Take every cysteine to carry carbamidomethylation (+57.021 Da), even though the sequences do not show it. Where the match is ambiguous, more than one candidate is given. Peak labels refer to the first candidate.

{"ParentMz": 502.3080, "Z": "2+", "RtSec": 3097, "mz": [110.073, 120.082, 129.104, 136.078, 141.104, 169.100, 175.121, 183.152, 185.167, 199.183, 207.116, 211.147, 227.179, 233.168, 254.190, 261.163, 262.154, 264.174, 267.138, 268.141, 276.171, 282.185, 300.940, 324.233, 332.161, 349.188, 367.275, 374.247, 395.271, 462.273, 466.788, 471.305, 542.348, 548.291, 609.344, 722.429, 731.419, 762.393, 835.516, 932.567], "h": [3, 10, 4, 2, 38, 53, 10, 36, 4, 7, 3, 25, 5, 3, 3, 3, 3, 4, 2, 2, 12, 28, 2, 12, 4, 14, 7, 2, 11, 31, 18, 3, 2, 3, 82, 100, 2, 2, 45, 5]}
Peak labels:
| m/z | ion |
|---|---|
| 722.429 | y6+ |
| 609.344 | y5+ |
| 169.100 | b2+ |
| 835.516 | y7+ |
| 141.104 | a2+ |
| 183.152 | PI-CO internal |
| 462.273 | y4+ |
| 282.185 | b3+ |
| 211.147 | PI internal |
| 466.788 | y8++ |
| 349.188 | y3+ |
| 324.233 | PIL internal |
| 395.271 | b4+ |
| 120.082 | imm(F) |
| 175.121 | y1+ |
| 367.275 | a4+ |
| 199.183 | IL-CO internal |
| 227.179 | IL internal |
| 932.567 | y8+ |
| 264.174 | b3-H2O+ |
| 332.161 | y3-NH3+ |
| 254.190 | a3+ |
| 261.163 | LF internal |
| 233.168 | LF-CO internal |
| 471.305 | PILF internal |
| 262.154 | y2+ |
| 374.247 | ILF internal |
Plausible peptides:
#1 APILFISSR - near certain
Formula: C47H78N12O12; Backbone bonds with an ion: 8 of 8; Protein: DNA-binding response regulator (CKN69_08240, A0A2R7ZZC3); Position in protein: 73-81; Protein's organism: Carnobacterium divergens

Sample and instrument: Experimental condition: material: bacterial cells; medium: meat simulation medium; time: exponential growth phase. Digestion: trypsin. These are HCD spectra acquired on Q Exactive HF-X.